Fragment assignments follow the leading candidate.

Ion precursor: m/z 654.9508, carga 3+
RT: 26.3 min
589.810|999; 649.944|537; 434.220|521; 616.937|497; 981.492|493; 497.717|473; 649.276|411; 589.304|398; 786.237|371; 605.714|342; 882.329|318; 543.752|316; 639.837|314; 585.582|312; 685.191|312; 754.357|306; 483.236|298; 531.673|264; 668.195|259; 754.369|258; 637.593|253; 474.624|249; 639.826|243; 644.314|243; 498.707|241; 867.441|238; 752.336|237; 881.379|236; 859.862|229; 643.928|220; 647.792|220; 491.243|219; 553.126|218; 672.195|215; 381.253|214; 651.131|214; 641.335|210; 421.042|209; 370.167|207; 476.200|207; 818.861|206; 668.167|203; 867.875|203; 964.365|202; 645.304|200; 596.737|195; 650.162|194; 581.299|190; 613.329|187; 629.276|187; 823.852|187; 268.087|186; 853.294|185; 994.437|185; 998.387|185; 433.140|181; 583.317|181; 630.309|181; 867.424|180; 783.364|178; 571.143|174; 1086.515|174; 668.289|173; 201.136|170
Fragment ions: 754.357 is y(7) | 867.441 is y(8) | 434.220 is y(8)++ | 981.492 is y(9) | 491.243 is y(9)++ | 589.304 is y(11)++ | 639.826 is y(12)++ | 818.861 is y(14)++ | 616.937 is y(16)+++ | 685.191 is b(5) | 786.237 is b(6) | 752.336 is y(13)-H2O++ | 867.875 is y(15)-NH3++ | 668.167 is b(5)-NH3 | 649.276 is parent-NH3+++ | 571.143 is int(PDDY[+79.9663])
Best hit: NPDDY[+79.9663]TPVNIDGAHAQR (90%)
Modified residues: phosphorylation on Y5; Bonds covered: 7 of 16; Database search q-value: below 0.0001; Precursor neutral mass: 1961.831 Da; Order not fixed by the main ion series: P2-D3, D4-Y5, P7-V8, D11-R17

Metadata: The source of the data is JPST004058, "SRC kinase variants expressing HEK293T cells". The specimen is from Homo sapiens. Sample details: strain: HEK293T; material: cell lysate; extract: TiO2 phosphopeptide enrichment. For digestion, trypsin was used.